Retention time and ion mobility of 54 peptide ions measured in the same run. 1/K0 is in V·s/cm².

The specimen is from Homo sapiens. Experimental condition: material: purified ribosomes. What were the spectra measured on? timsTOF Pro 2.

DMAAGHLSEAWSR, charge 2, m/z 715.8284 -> 1/K0 0.998, RT 49.3 min
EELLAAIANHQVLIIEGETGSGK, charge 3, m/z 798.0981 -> 1/K0 1.053, RT 96.2 min
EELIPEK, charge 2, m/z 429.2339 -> 1/K0 0.839, RT 34.2 min
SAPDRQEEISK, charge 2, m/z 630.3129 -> 1/K0 0.918, RT 10.2 min
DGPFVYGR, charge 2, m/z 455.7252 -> 1/K0 0.780, RT 44.7 min
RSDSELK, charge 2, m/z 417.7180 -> 1/K0 0.777, RT 6.6 min
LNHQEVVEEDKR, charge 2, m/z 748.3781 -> 1/K0 1.020, RT 11.6 min
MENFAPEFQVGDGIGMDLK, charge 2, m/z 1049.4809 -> 1/K0 1.195, RT 97.9 min
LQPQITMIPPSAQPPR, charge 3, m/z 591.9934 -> 1/K0 0.884, RT 74.3 min
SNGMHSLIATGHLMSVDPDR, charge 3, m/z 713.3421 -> 1/K0 0.940, RT 61.5 min
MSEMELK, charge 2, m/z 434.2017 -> 1/K0 0.791, RT 30.5 min
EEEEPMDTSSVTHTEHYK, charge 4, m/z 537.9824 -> 1/K0 0.821, RT 29.5 min
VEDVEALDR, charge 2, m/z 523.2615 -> 1/K0 0.850, RT 34.6 min
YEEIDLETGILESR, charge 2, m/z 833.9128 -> 1/K0 1.069, RT 82.3 min
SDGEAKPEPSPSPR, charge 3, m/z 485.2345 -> 1/K0 0.803, RT 12.6 min
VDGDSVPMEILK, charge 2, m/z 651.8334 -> 1/K0 0.935, RT 73.0 min
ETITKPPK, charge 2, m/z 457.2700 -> 1/K0 0.791, RT 11.7 min
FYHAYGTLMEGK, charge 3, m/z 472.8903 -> 1/K0 0.759, RT 46.9 min
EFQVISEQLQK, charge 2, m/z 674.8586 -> 1/K0 0.961, RT 61.4 min
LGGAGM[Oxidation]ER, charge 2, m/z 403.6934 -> 1/K0 0.720, RT 9.3 min
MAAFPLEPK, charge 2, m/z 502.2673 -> 1/K0 0.828, RT 64.6 min
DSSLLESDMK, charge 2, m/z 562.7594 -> 1/K0 0.884, RT 46.8 min
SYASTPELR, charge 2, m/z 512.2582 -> 1/K0 0.834, RT 32.2 min
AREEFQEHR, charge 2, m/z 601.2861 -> 1/K0 0.873, RT 9.1 min
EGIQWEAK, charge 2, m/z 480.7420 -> 1/K0 0.810, RT 38.9 min
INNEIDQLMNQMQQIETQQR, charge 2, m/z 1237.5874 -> 1/K0 1.260, RT 100.4 min
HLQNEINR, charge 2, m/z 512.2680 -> 1/K0 0.831, RT 11.9 min
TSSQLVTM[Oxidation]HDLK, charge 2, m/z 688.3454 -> 1/K0 0.948, RT 26.3 min
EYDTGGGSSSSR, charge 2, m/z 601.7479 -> 1/K0 0.865, RT 9.2 min
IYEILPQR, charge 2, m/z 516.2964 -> 1/K0 0.847, RT 57.6 min
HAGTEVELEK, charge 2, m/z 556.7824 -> 1/K0 0.859, RT 17.9 min
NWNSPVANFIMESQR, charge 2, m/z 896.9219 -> 1/K0 1.085, RT 91.2 min
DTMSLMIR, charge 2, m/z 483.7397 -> 1/K0 0.796, RT 64.5 min
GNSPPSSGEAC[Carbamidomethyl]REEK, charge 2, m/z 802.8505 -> 1/K0 1.010, RT 9.4 min
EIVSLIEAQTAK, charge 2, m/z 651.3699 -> 1/K0 0.987, RT 68.5 min
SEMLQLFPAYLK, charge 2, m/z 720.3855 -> 1/K0 0.970, RT 99.8 min
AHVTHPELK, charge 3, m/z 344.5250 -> 1/K0 0.712, RT 10.7 min
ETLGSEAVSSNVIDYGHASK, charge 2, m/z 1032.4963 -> 1/K0 1.187, RT 55.2 min
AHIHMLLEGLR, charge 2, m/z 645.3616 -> 1/K0 0.971, RT 54.0 min
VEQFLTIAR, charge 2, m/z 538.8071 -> 1/K0 0.866, RT 64.2 min
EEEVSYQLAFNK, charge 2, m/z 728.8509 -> 1/K0 0.969, RT 62.3 min
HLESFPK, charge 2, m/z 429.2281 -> 1/K0 0.809, RT 21.0 min
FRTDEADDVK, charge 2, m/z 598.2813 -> 1/K0 0.897, RT 18.2 min
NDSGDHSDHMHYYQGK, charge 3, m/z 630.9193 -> 1/K0 0.847, RT 11.1 min
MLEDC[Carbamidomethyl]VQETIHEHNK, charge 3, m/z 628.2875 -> 1/K0 0.849, RT 41.5 min
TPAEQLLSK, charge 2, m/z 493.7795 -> 1/K0 0.807, RT 38.8 min
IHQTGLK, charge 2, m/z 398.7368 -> 1/K0 0.739, RT 9.1 min
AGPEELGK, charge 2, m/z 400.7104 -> 1/K0 0.715, RT 16.8 min
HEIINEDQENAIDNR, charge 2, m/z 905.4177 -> 1/K0 1.069, RT 33.3 min
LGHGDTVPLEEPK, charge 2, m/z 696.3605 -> 1/K0 0.937, RT 37.0 min
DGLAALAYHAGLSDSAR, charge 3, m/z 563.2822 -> 1/K0 0.857, RT 69.3 min
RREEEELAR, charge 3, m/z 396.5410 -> 1/K0 0.737, RT 9.2 min
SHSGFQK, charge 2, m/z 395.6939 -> 1/K0 0.724, RT 6.0 min
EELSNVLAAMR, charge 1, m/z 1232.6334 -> 1/K0 1.541, RT 77.3 min